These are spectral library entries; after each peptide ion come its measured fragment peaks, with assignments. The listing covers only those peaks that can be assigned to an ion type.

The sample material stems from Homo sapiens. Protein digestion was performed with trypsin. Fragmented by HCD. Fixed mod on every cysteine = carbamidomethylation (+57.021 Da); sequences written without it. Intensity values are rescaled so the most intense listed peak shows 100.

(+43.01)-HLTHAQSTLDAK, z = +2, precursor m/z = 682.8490
- 110.072 : 95 <immonium H>
- 129.103 : 97 <y1-18>
- 130.086 : 31 <y1-17>
- 147.113 : 58 <y1>
- 153.077 : 40 <a1>
- 181.072 : 77 <b1>
- 200.139 : 14 <y2-18>
- 209.103 : 8 <internal HA>
- 218.150 : 100 <y2>
- 239.114 : 9 <internal TH>
- 294.156 : 31 <b2>
- 333.177 : 25 <y3>
- 334.186 : 9 <internal LTH-18>
- 352.199 : 20 <internal LTH>
- 377.195 : 6 <b3-18>
- 395.203 : 11 <b3>
- 603.300 : 7 <b5>
- 634.342 : 17 <y6>
- 714.326 : 12 <b6-17>
- 745.372 : 7 <y7-17>
- 833.441 : 28 <y8>
- 970.489 : 29 <y9>
- 1071.537 : 33 <y10>
- 1130.521 : 8 <b10-17>
Confidence in the match: 0.99

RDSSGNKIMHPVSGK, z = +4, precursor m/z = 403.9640
- 110.072 : 61 <immonium H>
- 129.103 : 54 <y1-18>
- 130.087 : 18 <y1-17>
- 147.114 : 19 <y1>
- 169.135 : 44 <internal PV-28>
- 197.130 : 17 <internal PV>
- 204.136 : 13 <y2>
- 235.145 : 9 <y5-18(2+)>
- 244.149 : 100 <y5(2+)>
- 269.108 : 20 <internal MH>
- 272.138 : 13 <b2>
- 284.162 : 7 <internal PVS>
- 291.168 : 72 <y3>
- 312.678 : 11 <y6(2+)>
- 341.184 : 8 <internal PVSG>
- 364.674 : 11 <b7-17(2+)>
- 378.200 : 13 <y7(2+)>
- 390.237 : 34 <y4>
- 399.709 : 11 <parent-17(4+)>
- 399.958 : 11 <parent-17(4+) iso1>
- 420.723 : 23 <b8-18(2+)>
- 428.192 : 8 <b4-18>
- 434.742 : 10 <y8(2+)>
- 446.199 : 12 <b4>
- 475.232 : 10 <a5>
- 487.293 : 62 <y5>
- 495.249 : 16 <b9(2+)>
- 503.223 : 32 <b5>
- 554.774 : 8 <b10-18(2+)>
- 555.267 : 18 <b10-17(2+)>
- 563.779 : 89 <b10(2+)>
- 606.340 : 7 <y6-18>
- 617.270 : 21 <b6>
- 624.348 : 10 <y6>
- 745.363 : 11 <b7>
- 755.392 : 9 <y7>
Confidence in the match: 0.99

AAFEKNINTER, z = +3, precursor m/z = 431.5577
- 115.087 : 91 <a2>
- 120.081 : 100 <immonium F>
- 143.082 : 55 <b2>
- 175.119 : 36 <y1>
- 191.118 : 16 <internal AF-28>
- 219.113 : 12 <internal AF>
- 249.124 : 33 <internal FE-28>
- 277.118 : 16 <internal FE>
- 304.161 : 12 <y2>
- 405.210 : 45 <y3>
- 429.225 : 15 <y7-17(2+)>
- 437.741 : 74 <y7(2+)>
- 493.256 : 34 <y8-18(2+)>
- 502.259 : 31 <y8(2+)>
- 519.253 : 76 <y4>
- 530.263 : 6 <b5-17>
- 566.786 : 10 <y9-18(2+)>
- 567.283 : 21 <y9-17(2+)>
- 575.797 : 85 <y9(2+)>
- 602.802 : 9 <y10-17(2+)>
- 611.317 : 31 <y10(2+)>
- 632.338 : 43 <y5>
- 633.332 : 8 <a6>
- 661.326 : 15 <b6>
- 729.356 : 14 <y6-17>
- 746.380 : 88 <y6>
- 874.475 : 34 <y7>
- 1003.512 : 10 <y8>
Confidence in the match: 0.99